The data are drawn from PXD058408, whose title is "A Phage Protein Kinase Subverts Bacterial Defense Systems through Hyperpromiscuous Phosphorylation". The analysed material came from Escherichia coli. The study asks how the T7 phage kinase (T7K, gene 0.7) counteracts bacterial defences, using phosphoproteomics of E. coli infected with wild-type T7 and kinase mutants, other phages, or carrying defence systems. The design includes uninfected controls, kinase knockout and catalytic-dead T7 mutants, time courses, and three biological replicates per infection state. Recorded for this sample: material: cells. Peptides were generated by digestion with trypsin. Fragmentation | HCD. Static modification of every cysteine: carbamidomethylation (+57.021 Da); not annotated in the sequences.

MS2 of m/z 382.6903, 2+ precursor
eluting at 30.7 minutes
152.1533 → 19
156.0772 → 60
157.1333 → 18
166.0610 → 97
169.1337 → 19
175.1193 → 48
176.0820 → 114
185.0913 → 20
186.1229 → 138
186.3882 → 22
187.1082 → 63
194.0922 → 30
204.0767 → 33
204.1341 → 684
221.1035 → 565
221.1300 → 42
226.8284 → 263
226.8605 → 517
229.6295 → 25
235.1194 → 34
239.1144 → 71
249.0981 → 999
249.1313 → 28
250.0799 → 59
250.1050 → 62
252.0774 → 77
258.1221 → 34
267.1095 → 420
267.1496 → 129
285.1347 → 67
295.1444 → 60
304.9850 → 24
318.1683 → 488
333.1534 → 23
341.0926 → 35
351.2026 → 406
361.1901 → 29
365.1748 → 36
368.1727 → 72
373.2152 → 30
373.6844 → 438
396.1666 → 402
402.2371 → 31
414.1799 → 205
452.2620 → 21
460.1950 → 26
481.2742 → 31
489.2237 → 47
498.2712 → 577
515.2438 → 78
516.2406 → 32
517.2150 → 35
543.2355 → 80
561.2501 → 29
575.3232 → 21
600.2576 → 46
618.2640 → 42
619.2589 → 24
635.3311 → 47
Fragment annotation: y2 +GK (204.1341), y3 +F (351.2026), b4 (414.1799), b5 +F (561.2501), b6 +G (618.2640), y2-H2O (186.1229), y2-NH3 (187.1082), b4-H2O (396.1666), b5-H2O (543.2355), b6-H2O (600.2576), prec-H2O 2+ (373.6844), int. ANF (333.1534)
Leading candidate: NNANFGK
Match probability: 70%
Measured neutral mass: 763.366 Da